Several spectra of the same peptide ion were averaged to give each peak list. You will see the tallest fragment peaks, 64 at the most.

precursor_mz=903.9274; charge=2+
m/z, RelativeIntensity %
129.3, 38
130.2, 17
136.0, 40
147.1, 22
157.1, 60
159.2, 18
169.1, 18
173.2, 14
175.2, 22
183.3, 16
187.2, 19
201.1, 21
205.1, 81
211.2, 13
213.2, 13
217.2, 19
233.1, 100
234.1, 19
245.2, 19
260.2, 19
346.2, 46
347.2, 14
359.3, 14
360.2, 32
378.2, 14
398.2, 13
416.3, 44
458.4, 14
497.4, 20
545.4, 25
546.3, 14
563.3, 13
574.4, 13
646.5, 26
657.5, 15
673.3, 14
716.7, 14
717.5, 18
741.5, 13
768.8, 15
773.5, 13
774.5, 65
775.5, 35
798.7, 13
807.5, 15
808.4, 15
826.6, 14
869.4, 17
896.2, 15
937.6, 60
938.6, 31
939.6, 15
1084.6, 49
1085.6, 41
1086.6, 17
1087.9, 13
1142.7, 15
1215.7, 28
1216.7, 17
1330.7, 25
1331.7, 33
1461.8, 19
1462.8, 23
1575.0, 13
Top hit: TMLMDMFYGATEGVIK (0.99)
Modified residues: none; Theoretical neutral mass: 1805.8402 Da; Bond coverage: 14 of 15; Residues the ladder does not order: T1-M2
Ions assigned: 233.1: b2+, 205.1: a2+, 774.5: y8+, 937.6: y9+, 1084.6: y10+, 346.2: b3+, 416.3: y4+, 1085.6: y10+ M+1, 136.0: imm. Y, 129.3: y1-H2O+, 775.5: y8+ M+1, 938.6: y9+ M+1, 1215.7: y11+, 646.5: y6+, 545.4: y5+, 1330.7: y12+, 147.1: y1+, 260.2: y2+, 1461.8: y13+, 717.5: y7+, 1216.7: y11+ M+1, 359.3: y3+, 574.4: b5-H2O+

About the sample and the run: Sample from Zea mays. Spectra were acquired by HCD fragmentation. Expect fragment mass errors of up to 0.5 m/z.